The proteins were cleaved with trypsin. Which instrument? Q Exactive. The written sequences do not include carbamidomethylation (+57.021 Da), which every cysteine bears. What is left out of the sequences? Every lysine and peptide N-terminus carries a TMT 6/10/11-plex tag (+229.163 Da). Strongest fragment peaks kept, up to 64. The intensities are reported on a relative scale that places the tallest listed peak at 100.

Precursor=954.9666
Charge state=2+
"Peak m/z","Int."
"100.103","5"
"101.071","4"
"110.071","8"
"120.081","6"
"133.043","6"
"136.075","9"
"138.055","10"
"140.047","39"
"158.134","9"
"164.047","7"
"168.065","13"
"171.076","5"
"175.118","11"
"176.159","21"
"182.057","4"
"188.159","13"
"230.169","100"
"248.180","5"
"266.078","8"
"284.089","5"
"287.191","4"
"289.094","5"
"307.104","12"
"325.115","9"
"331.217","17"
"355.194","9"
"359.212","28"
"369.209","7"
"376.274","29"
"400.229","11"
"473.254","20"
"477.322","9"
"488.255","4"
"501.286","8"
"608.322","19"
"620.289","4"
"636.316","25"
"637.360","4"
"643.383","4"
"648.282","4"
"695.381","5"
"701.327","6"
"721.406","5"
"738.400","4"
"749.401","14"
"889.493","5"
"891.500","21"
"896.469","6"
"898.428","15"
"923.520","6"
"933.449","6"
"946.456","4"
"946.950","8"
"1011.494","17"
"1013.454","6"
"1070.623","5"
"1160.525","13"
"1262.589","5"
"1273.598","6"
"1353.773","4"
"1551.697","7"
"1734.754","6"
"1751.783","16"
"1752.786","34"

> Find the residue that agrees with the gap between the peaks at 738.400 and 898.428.
The observed gap, 160.028, agrees with the residue mass of cysteine (C) with carbamidomethylation, 160.031.

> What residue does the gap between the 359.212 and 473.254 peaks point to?
The gap is 114.042, which matches asparagine (N), residue mass 114.043.

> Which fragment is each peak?
y1 +K (376.27); y2 +T (477.32); y4 +TC (738.40); y5 +C (898.43); y6 +D (1013.45); y7 +F (1160.53); y8 +I (1273.60); b1 +E (359.21); b2 +N (473.25); b3 +Y (636.32); b4 +I (749.40); b5 +F (896.47); b6 +D (1011.49); a1 (331.22); a3 (608.32); a4 (721.41); p-NH3^2 (946.46); imm(F) (120.08); imm(C(cam)) (133.04); imm(Y) (136.08); tag ion (230.17); p-NH3^2 M+1 (946.95)

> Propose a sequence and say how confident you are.
ENYIFDCTCTK
Posterior probability: 0.99

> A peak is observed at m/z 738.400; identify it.
The peak at m/z 738.400 belongs to y4, i.e. the last 4 residues (TCTK), charge 1+.

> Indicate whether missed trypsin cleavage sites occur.
No missed cleavages.

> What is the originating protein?
Protein-lysine N-trimethyltransferase SMYD5 (NEMVEDRAFT_v1g124123, A7SMV6), residues 359 to 369.